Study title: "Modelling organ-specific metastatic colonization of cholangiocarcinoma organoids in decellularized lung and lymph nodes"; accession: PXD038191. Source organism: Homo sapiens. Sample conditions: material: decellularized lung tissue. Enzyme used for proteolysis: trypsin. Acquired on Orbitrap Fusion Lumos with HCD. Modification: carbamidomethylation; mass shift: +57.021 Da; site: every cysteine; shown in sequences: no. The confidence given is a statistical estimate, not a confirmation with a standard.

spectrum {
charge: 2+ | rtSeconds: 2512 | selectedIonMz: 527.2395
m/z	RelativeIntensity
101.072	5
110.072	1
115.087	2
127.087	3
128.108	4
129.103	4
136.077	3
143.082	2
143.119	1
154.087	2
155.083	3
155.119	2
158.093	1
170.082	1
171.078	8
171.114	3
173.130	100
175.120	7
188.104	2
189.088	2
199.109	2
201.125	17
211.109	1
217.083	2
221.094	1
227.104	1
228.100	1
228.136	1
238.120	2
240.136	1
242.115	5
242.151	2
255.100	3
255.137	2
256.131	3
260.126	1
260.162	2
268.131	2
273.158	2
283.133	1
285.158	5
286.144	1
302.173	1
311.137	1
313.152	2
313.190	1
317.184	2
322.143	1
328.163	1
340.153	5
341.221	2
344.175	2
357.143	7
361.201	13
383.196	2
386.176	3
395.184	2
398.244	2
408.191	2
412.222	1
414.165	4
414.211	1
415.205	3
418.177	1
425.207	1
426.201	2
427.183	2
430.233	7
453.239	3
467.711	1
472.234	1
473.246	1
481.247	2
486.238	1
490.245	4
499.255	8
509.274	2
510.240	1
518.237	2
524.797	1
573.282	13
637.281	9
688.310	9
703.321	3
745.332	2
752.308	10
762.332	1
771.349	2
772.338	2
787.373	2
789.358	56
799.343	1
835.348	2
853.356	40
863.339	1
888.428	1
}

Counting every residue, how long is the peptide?
Length: 8 residues.

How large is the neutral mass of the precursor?
1052.464 Da, from (m/z − 1.00728) × 2.

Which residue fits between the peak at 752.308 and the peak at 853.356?
Gap of 101.048 observed, consistent with residue mass 101.048 for threonine (T).

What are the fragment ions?
y1 175.120
y2 361.201
y3 490.245
y4 637.281
y5 752.308
y6 853.356
y6^2+ 427.183
b2 201.125
b3 302.173
y1-NH3 158.093
y2-NH3 344.175
y3-H2O 472.234
y4-CH4SO 573.282
y5-CH4SO 688.310
y6-CH4SO 789.358
y6-H2O 835.348
y6-CH4SO^2+ 395.184
y6-H2O^2+ 418.177
y7-CH4SO 888.428
y7-H2O^2+ 467.711
a2 173.130
prec-H2O^2+ 518.237
internal TD-CO 189.088
internal TD 217.083

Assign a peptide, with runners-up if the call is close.
TVTDM(+15.99)EWR (high)

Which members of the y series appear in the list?
y1, y2, y3, y4, y5 and y6.

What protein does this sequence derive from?
EMILIN-1 (EMILIN1, Q9Y6C2), residues 112 to 119.

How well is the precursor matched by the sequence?
The calculated value is m/z 527.2371, and the resulting error is +4.5 ppm.